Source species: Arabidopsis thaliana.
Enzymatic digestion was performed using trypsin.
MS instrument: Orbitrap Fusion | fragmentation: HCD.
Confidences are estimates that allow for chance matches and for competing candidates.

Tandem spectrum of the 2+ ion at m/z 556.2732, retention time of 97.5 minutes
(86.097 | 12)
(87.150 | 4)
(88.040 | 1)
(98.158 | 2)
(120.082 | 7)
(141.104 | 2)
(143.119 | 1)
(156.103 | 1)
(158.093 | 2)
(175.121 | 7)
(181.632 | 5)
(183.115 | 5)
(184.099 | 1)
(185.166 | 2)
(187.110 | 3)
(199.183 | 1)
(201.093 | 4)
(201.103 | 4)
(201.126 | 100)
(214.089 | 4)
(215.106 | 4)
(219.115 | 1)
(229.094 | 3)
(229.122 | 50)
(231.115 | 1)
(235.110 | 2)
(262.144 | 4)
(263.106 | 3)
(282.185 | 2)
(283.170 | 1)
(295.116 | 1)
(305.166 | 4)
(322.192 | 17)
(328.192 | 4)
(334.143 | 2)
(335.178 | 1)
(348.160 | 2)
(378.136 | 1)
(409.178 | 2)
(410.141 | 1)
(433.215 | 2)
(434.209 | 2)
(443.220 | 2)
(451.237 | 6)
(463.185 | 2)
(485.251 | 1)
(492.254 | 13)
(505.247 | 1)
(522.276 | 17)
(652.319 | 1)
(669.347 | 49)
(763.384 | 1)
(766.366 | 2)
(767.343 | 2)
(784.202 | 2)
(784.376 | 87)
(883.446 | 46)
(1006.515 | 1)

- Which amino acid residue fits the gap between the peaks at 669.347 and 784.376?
  The distance between the peaks is 115.029, which fits the residue mass of aspartate (D), 115.027.

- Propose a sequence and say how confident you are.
  DLVDFAEFR
Estimated confidence: 99%
Other possibilities: -

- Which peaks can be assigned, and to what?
  201.126 = a2 | 784.376 = y6 | 229.122 = b2 | 669.347 = y5 | 883.446 = y7 | 522.276 = y4 | 322.192 = y2 | 86.097 = immonium L/I | 120.082 = immonium F | 175.121 = y1 | 451.237 = y3 | 215.106 = internal VD | 328.192 = b3 | 305.166 = y2-NH3 | 187.110 = internal VD-CO | 263.106 = internal DF | 766.366 = y6-H2O | 443.220 = b4 | 767.343 = y6-NH3 | 348.160 = internal FAE | 334.143 = internal DFA | 235.110 = internal DF-CO | 158.093 = y1-NH3 | 434.209 = y3-NH3 | 433.215 = internal VDFA | 219.115 = internal FA | 88.040 = a1 | 505.247 = y4-NH3 | 652.319 = y5-NH3 | 335.178 = y5²⁺

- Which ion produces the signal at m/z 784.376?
  Ion: y6. m/z: 784.376. Corresponds to the last 6 residues (DFAEFR), charge 1+.